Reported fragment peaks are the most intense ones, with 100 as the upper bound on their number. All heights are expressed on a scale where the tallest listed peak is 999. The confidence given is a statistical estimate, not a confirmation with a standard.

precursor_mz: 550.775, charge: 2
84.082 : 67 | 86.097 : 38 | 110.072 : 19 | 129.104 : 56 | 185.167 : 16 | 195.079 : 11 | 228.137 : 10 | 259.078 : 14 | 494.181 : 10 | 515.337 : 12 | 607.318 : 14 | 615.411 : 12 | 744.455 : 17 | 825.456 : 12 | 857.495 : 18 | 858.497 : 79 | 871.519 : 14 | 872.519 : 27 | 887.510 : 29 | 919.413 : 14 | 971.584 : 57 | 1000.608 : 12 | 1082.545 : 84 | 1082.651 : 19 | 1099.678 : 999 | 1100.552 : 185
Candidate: QM[+15.9949]LEIHSQV (60%)
Peaks accounted for: imm L/I 86.097 | imm H 110.072 | b2-NH3 259.078 | y7 825.456

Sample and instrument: Species sampled: Homo sapiens. The sample: run type: fraction series; strain: SK-N-MC expressing HLA-A*02:01; material: cells; health: Ewing sarcoma; treatment: untreated; extract: HLA class I peptides (bb7.2 immunoprecipitation); fraction: 7. Undigested sample; no protease applied. Which instrument? Orbitrap Fusion.